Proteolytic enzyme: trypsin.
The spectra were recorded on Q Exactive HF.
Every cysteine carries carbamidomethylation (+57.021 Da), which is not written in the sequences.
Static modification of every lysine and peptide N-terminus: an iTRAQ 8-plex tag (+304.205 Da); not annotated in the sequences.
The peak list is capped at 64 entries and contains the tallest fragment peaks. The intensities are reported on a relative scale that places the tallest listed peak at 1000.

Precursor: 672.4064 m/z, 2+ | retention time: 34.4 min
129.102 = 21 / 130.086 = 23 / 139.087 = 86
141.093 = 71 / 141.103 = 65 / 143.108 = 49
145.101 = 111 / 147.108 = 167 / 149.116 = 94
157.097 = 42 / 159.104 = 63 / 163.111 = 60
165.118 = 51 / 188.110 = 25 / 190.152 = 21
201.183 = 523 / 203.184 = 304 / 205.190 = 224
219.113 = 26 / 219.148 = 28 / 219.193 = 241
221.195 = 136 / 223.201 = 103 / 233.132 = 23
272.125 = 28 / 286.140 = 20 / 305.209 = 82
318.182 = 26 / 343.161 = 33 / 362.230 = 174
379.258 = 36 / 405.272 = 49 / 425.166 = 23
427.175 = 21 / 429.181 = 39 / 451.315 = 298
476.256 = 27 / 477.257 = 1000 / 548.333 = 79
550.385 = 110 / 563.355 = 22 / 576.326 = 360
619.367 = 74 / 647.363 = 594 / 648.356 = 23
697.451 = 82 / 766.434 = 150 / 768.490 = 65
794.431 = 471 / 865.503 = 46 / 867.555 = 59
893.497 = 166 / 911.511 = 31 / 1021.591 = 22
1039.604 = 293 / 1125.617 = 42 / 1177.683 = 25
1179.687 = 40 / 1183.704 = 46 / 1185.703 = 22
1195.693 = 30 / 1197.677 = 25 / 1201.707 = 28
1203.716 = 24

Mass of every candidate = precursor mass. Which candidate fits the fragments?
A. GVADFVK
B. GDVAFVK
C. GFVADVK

B, GDVAFVK.

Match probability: 0.99
Matched peaks:
451.315 → y1
550.385 → y2
697.451 → y3
768.490 → y4
867.555 → y5
362.230 → b1
477.257 → b2
576.326 → b3
647.363 → b4
794.431 → b5
893.497 → b6
548.333 → a3
619.367 → a4
766.434 → a5
865.503 → a6
219.113 → internal AF
286.140 → internal DVA
305.209 → cleaved tag